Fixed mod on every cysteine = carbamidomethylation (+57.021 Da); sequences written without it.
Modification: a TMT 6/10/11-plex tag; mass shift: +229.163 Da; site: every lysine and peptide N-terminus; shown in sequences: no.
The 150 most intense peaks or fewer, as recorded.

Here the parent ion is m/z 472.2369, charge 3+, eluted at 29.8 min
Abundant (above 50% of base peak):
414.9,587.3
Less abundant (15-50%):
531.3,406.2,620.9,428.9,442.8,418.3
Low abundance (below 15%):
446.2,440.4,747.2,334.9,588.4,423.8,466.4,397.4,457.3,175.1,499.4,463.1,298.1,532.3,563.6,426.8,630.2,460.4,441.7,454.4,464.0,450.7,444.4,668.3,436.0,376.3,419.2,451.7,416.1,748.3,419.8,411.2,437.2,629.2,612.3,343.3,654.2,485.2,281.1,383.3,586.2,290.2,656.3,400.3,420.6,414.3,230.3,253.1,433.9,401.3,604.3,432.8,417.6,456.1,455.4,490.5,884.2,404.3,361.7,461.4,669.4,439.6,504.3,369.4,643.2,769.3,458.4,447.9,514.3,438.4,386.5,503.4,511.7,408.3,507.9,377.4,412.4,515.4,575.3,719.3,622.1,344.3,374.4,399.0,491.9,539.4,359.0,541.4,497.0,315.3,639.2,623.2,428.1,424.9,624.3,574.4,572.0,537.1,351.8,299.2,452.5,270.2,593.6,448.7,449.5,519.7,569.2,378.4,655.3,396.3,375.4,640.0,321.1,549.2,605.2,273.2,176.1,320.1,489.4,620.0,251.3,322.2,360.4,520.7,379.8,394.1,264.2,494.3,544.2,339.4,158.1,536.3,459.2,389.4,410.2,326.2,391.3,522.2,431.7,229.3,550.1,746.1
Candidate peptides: {"LEDCHLQDR": "firm"}
PTMs: only the fixed ones
Mass error: +1.1 ppm
Matched intensity: 59%
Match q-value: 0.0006
Observed mass: 1413.689 Da
Order taken from the database: E2-D3
Assignments:
175.1  y1
290.2  y2
334.9  y5++
343.3  b1
406.2  y6-NH3++ or y6-H2O++
414.9  y6++
418.3  y3
419.2  y3 iso1
442.8  b5++
444.4  a2
454.4  b2-H2O
455.4  b2-H2O iso1
466.4  parent-H2O+++
499.4  b6++
531.3  y4
532.3  y4 iso1
587.3  b3
588.4  b3 iso1
620.9  b8++
668.3  y5
669.4  y5 iso1
747.2  b4
748.3  b4 iso1

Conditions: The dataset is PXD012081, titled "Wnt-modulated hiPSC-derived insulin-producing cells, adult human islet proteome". Sample organism: Homo sapiens. The peptides come from proteins digested with trypsin. Instrument: Orbitrap Fusion; fragmentation: CID. MS2 resolution: low (0.5 m/z tolerance).